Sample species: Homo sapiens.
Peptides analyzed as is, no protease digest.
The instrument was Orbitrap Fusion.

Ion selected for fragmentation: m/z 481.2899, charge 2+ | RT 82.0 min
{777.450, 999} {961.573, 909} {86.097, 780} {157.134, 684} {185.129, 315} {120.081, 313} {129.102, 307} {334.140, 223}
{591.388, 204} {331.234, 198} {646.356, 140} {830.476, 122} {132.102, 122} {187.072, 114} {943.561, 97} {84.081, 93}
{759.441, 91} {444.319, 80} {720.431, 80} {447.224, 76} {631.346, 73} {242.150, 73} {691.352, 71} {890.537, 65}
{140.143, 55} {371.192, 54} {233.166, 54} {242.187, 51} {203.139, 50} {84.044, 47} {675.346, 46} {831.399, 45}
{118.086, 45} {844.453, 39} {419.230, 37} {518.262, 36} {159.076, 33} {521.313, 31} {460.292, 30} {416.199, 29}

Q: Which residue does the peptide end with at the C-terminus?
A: It is leucine or isoleucine (L/I).

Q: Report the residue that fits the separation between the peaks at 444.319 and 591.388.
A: The distance between the peaks is 147.069, which fits the residue mass of phenylalanine (F), 147.068.

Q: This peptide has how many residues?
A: 9 residues long.

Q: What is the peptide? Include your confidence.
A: {"ALGEFIKAL": 0.99}

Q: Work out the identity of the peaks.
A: 84.044 -> imm E-H2O | 84.081 -> imm K-NH3 | 86.097 -> imm L/I | 120.081 -> imm F | 132.102 -> y1 | 157.134 -> a2 | 159.076 -> int GE-CO | 185.129 -> b2 | 187.072 -> int GE | 203.139 -> y2 | 242.150 -> b3 | 242.187 -> int IK | 331.234 -> y3 | 334.140 -> int GEF | 371.192 -> b4 | 444.319 -> y4 | 447.224 -> int LGEF | 460.292 -> int FIKA | 518.262 -> b5 | 591.388 -> y5 | 631.346 -> b6 | 720.431 -> y6 | 759.441 -> b7 | 777.450 -> y7 | 830.476 -> b8 | 890.537 -> y8 | 961.573 -> p

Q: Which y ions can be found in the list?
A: y1, y2, y3, y4, y5, y6, y7 and y8.